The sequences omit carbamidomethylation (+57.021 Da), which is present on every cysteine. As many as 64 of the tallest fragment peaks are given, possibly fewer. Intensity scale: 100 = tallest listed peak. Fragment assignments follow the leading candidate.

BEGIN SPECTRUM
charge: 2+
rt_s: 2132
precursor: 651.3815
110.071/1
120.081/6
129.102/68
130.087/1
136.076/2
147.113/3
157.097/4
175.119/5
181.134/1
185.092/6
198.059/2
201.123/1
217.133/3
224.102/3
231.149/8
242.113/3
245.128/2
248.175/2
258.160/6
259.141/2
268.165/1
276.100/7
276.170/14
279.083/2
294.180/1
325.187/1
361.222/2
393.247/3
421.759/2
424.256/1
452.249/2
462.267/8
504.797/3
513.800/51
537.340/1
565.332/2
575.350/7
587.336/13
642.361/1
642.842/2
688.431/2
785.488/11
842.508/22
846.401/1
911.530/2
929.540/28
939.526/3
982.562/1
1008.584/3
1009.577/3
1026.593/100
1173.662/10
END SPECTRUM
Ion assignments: 175.12 y(1) +R, 361.22 y(3) +SV, 462.27 y(4) +T, 575.35 y(5) +L, 688.43 y(6) +L, 785.49 y(7) +P, 393.25 y(7) 2+, 842.51 y(8) +G, 421.76 y(8) 2+, 929.54 y(9) +S, 1026.59 y(10) +P, 513.80 y(10) 2+, 1173.66 y(11) +F, 587.34 y(11) 2+, 276.17 b(2) +KF, 911.53 y(9)-H2O, 1008.58 y(10)-H2O, 504.80 y(10)-H2O 2+, 258.16 b(2)-H2O, 259.14 b(2)-NH3, 248.18 a(2), 157.10 internal PS-CO, 185.09 internal PS, 217.13 internal FP-CO, 224.10 internal PSG-H2O, 242.11 internal PSG, 245.13 internal FP, 268.17 internal GPL, 452.25 internal PSGPL, 565.33 internal PSGPLL, 120.08 F immonium
Plausible peptides: {"KFPSGPLLTSVR": "99%"}
Precursor mass error: -1.4 ppm
Measured neutral mass: 1300.748 Da
Residues the ladder does not order: S10-V11

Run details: Precursor fragmentation: HCD. Material: synthetic peptides.